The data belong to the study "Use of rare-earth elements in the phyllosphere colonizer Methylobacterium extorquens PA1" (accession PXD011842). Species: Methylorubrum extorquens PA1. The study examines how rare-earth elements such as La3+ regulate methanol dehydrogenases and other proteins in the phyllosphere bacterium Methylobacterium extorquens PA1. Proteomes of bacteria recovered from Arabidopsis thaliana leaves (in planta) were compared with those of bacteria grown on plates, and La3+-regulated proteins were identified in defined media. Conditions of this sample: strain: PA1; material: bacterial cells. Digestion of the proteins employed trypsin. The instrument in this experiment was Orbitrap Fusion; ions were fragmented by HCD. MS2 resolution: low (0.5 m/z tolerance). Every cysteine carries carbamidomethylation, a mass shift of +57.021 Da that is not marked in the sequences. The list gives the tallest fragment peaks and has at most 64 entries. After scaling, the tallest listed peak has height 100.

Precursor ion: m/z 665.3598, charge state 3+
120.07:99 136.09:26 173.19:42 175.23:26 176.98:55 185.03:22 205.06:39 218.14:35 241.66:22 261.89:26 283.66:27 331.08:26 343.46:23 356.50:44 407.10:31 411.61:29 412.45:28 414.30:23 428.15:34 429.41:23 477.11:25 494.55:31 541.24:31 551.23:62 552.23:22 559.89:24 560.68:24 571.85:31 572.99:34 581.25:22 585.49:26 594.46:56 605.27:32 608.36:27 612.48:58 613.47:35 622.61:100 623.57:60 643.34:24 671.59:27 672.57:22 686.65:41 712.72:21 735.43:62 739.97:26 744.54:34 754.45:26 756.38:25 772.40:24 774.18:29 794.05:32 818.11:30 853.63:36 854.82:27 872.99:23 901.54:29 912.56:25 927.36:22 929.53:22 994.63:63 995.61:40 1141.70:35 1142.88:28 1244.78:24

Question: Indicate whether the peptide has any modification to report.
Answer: No.

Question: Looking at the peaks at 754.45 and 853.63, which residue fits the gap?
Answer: With a residue mass of 99.07, valine (V) matches the gap of 99.18.

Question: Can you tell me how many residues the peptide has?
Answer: 20 residues long.

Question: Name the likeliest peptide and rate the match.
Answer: AAPTTQIAVFGDSLAGYLAK [almost certain]

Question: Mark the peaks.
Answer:
  218.14 y2
  494.55 y4
  551.23 y5
  622.61 y6
  735.43 y7
  994.63 y10
  1141.70 y11
  754.45 b8
  853.63 b9
  414.30 a5
  120.07 immonium F
  136.09 immonium Y
  552.23 y5 isotope
  995.61 y10 isotope
  1142.88 y11 isotope

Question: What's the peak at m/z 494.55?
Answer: That's y4 at m/z 494.55, in other words the last 4 residues (YLAK), charge 1+.